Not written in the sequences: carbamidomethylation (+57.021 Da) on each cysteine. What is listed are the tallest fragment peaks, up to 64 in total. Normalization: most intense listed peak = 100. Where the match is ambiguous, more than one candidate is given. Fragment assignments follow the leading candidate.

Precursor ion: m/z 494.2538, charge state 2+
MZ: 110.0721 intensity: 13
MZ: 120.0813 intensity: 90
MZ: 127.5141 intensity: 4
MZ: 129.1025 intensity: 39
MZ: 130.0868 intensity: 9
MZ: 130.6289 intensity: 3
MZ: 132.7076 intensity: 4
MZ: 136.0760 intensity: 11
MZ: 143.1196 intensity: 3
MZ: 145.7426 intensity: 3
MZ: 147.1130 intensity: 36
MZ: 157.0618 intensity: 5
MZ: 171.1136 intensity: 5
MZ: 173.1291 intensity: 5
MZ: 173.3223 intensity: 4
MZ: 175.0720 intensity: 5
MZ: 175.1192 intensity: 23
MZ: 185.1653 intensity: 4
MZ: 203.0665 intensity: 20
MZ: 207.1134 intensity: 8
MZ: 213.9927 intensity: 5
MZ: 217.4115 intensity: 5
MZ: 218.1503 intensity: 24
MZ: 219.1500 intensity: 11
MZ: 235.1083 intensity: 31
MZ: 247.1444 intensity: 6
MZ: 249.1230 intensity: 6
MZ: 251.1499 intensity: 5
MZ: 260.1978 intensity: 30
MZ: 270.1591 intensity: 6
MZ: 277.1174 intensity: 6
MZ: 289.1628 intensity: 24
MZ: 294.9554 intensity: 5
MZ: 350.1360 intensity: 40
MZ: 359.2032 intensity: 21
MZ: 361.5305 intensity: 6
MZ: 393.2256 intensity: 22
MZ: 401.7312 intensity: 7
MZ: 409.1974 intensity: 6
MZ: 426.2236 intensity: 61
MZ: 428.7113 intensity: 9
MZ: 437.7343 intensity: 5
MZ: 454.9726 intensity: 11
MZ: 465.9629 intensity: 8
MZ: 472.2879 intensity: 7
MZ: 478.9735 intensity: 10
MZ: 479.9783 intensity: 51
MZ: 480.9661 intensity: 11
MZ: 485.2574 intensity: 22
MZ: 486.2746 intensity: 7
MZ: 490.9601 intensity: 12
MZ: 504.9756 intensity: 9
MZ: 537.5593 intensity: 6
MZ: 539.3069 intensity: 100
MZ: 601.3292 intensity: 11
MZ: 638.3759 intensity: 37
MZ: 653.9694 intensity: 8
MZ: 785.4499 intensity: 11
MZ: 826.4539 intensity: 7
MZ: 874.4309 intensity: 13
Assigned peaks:
- y(1) +R, 175.1192
- y(2) +N, 289.1628
- y(3) +H, 426.2236
- y(4) +L, 539.3069
- y(4)²⁺, 270.1591
- y(5) +V, 638.3759
- y(6) +F, 785.4499
- y(6)²⁺, 393.2256
- b(2) +SN[Deamidated], 203.0665
- b(3) +F, 350.1360
- y(3)-NH3, 409.1974
- a(2), 175.0720
- internal-FV-CO, 219.1500
- internal-FV, 247.1444
- internal-LH, 251.1499
- imm(H), 110.0721
- imm(F), 120.0813
Top hit: SN[Deamidated]FVLHNR - firm, 99%
Calculated mass: 986.4934 Da
Intensity explained: 49%
Backbone bonds with an ion: 6 of 7
Protein's organism: Homo sapiens
Neutral mass: 986.493 Da
Stretches of unproven order: S1-N2

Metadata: Derived from Homo sapiens. The protein sample was treated with trypsin for digestion. Method used for fragmentation: HCD.